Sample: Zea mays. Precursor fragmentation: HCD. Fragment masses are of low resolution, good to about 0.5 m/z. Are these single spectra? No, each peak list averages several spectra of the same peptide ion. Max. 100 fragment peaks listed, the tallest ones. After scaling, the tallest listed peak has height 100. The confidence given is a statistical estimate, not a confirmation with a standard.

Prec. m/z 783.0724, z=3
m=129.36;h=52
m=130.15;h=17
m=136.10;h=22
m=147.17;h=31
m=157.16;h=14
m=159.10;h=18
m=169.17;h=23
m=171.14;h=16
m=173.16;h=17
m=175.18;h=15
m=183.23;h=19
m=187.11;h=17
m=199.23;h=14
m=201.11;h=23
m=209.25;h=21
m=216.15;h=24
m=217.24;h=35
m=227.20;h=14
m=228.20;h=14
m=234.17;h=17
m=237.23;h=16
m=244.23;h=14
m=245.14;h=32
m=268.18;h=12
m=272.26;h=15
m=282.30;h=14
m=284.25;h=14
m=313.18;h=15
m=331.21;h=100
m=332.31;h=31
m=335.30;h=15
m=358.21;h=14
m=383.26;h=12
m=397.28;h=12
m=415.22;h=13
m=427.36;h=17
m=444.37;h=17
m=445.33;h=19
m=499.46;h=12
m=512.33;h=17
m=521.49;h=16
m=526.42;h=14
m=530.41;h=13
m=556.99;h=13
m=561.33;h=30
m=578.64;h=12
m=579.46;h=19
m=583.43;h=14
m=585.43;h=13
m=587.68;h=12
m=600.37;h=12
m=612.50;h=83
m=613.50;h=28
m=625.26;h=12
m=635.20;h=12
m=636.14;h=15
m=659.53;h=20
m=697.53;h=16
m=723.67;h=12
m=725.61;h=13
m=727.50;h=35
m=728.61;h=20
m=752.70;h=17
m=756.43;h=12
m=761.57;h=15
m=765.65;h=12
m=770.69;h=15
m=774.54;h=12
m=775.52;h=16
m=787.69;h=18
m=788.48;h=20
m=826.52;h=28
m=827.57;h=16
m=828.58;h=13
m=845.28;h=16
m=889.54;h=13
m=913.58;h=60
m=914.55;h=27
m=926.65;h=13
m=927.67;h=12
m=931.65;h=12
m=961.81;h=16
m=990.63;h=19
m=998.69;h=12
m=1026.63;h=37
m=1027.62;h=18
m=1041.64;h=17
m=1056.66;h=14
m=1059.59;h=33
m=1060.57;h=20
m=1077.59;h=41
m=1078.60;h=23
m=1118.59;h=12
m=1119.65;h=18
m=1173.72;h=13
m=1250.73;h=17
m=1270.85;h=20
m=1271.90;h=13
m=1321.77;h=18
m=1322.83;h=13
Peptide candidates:
1) KVN(+0.98)GAESTTTSPFLSVDPALPSK - very strong
Elemental formula: C103H167N25O37 | Matched intensity: 44% | Bonds covered: 15 of 22
Identified fragments: y3 331.21 | y6 612.50 | y9 913.58 | b11 1077.59 | y10 1026.63 | y2-NH3 217.24 | y7 727.50 | b11-H2O 1059.59 | y1 147.17 | y8 826.52 | y6 isotope 613.50 | y9 isotope 914.55 | b11 isotope 1078.60 | b8 788.48 | y7 isotope 728.61 | y12 1270.85 | b10 990.63 | b9++ 445.33 | b13 1321.77 | y10 isotope 1027.62 | y4 444.37 | y4-NH3 427.36 | y2 234.17 | y8 isotope 827.57 | b15++ 761.57 | y12++ 636.14 | y11 1173.72 | y12 isotope 1271.90 | b9 889.54 | b13 isotope 1322.83 | b4-NH3 383.26 | y11++ or b12++ 587.68 | b6 600.37